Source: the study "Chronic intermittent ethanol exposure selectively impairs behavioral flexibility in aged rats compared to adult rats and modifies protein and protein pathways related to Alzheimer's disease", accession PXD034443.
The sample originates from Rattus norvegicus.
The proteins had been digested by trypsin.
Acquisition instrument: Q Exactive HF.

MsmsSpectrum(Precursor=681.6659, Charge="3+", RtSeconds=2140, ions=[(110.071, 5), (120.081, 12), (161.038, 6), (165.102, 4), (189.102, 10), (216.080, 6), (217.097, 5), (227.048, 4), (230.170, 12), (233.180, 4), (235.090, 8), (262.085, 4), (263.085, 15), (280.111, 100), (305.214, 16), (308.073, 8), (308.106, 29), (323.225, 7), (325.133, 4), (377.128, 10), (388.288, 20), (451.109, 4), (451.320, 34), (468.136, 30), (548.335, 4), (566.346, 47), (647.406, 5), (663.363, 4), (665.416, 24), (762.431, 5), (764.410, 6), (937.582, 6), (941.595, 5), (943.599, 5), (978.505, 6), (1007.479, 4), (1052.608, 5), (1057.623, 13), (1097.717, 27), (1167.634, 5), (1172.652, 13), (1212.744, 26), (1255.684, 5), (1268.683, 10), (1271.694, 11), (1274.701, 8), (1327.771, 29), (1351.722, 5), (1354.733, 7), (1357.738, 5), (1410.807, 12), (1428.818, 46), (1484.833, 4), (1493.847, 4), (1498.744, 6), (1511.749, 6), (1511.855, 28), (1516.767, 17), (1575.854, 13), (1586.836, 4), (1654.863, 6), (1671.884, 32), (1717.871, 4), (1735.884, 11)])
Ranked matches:
#1 C[Carbamidomethyl]FC[Carbamidomethyl]M[Oxidation]TDDK[TMTpro]VDK[TMTpro] (0.99)
Mods: carbamidomethylation on C1, carbamidomethylation on C3, oxidation on M4, a TMTpro tag on K8 and a TMTpro tag on K11; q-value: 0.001; Observed mass: 2041.976 Da
Ion assignments: {"280.111": "a(2)", "566.346": "y(2)", "1428.818": "y(7)", "451.320": "y(1)", "1671.884": "y(9)-CH4SO", "468.136": "b(3)", "1327.771": "y(6)", "308.106": "b(2)", "1511.855": "y(8)-CH4SO", "1097.717": "y(4)", "1212.744": "y(5)", "665.416": "y(3)", "305.214": "tag ion", "1575.854": "y(8)", "1410.807": "y(7)-H2O", "120.081": "imm. F", "1735.884": "y(9)", "308.073": "C[Carbamidomethyl]M[Oxidation] internal", "764.410": "TDDK[TMTpro] internal", "647.406": "y(3)-H2O", "762.431": "DDK[TMTpro]V internal", "548.335": "y(2)-H2O", "1717.871": "y(9)-H2O", "663.363": "DDK[TMTpro] internal"}